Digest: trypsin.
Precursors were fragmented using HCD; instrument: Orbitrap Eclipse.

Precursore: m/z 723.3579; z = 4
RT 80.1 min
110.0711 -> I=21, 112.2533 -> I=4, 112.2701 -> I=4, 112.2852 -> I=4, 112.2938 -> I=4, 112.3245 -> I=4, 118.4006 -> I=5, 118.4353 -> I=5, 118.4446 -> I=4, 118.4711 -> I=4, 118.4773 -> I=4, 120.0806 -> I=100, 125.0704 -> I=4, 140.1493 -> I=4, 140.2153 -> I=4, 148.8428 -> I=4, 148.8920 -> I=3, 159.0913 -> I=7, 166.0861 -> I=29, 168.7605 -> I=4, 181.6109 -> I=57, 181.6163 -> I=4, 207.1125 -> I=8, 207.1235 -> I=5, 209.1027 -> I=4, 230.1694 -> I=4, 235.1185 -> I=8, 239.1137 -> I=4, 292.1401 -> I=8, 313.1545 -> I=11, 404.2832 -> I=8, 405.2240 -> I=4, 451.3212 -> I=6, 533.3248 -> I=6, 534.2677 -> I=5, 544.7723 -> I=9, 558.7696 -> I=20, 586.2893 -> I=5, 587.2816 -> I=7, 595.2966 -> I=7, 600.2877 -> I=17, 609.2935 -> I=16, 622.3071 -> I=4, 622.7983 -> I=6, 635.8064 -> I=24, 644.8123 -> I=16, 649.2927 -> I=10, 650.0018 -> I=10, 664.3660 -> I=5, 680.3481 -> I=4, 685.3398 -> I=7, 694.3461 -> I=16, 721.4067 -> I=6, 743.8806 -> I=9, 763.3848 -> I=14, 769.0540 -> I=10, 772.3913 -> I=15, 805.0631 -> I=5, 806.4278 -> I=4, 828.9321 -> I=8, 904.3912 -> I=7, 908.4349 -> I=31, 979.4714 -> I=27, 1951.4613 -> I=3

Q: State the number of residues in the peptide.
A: 23 residues in total.

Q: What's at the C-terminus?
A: F (phenylalanine).

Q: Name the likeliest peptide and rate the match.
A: (+304.21)-VEMEDAHTAVVGIPHGLEDWSFF (high, 99%)

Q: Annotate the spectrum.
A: imm H (110.0711) | imm F (120.0806) | imm W (159.0913) | y1+ (166.0861) | internal PH-CO (207.1235) | internal AH (209.1027) | internal PH (235.1185) | internal HT (239.1137) | internal PHG (292.1401) | y2+ (313.1545) | b1+ (404.2832) | internal GIPH (405.2240) | b2+ (533.3248) | internal PHGLE (534.2677) | b7++ (558.7696) | b8-H2O++ (600.2877) | b8++ (609.2935) | b9-H2O++ (635.8064) | b9++ (644.8123) | internal PHGLED (649.2927) | b16+++ (650.0018) | b3+ (664.3660) | b10-H2O++ (685.3398) | b10++ (694.3461) | b11++ (743.8806) | b12-H2O++ (763.3848) | b19+++ (769.0540) | b12++ (772.3913) | b13++ (828.9321) | b5+ (908.4349) | b6+ (979.4714)

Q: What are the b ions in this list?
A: b1, b2, b3, b5, b6, b7, b8, b9, b10, b11, b12, b13, b16 and b19.

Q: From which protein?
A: Protein phosphatase 1B (PPM1B, O75688), residues 34 to 56.